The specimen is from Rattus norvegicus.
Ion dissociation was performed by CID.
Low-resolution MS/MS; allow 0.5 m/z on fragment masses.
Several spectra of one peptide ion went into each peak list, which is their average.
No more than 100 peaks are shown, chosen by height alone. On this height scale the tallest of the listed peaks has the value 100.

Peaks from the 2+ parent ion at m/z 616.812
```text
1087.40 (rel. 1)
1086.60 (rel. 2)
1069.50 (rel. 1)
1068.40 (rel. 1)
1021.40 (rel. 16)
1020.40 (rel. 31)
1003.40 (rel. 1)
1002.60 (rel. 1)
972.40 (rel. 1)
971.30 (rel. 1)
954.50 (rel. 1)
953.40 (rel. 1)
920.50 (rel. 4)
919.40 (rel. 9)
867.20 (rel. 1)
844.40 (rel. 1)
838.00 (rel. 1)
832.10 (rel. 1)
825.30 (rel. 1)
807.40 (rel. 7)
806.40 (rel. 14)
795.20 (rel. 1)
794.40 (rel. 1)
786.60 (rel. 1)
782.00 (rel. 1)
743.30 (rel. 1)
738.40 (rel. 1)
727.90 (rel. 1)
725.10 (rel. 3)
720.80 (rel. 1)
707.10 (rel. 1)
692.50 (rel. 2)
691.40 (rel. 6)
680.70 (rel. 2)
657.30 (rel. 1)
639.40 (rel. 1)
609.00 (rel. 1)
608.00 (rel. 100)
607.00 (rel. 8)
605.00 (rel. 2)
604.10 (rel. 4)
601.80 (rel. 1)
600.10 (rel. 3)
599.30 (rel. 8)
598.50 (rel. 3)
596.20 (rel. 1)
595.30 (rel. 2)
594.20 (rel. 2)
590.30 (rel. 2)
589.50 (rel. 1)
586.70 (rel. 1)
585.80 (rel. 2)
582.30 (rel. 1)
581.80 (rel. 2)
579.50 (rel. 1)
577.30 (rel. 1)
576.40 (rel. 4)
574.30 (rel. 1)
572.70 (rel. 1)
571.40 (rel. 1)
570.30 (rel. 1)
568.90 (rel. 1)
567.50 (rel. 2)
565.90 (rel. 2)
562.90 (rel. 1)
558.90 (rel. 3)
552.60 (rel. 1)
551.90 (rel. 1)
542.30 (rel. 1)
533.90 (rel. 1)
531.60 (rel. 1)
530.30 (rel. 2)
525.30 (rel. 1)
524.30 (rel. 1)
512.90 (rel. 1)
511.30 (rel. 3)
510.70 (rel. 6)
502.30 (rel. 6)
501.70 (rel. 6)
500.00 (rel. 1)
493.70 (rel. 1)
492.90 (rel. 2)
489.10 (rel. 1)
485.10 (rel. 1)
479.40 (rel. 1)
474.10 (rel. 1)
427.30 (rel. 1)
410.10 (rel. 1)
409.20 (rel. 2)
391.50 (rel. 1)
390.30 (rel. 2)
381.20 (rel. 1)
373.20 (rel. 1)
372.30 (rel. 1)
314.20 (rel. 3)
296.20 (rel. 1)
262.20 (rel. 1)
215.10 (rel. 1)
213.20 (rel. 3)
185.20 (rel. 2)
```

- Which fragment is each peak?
  213.20 b2+; 314.20 b3+; 409.20 b4-H2O+; 410.10 b4-H2O+ isotope; 510.70 y8++; 567.50 y9++; 576.40 y4+; 577.30 y4+ isotope; 608.00 p-H2O++; 691.40 y5+; 692.50 y5+ isotope; 806.40 y6+; 807.40 y6+ isotope; 919.40 y7+; 920.50 y7+ isotope; 1020.40 y8+; 1021.40 y8+ isotope

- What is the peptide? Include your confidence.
  VLTLDDWQDK [0.99]

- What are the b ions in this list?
  b2 and b3.

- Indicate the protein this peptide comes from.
  Thiopurine S-methyltransferase (Tpmt, Q9Z0T0), residues 18 to 27.

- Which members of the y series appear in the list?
  y4, y5, y6, y7, y8 and y9.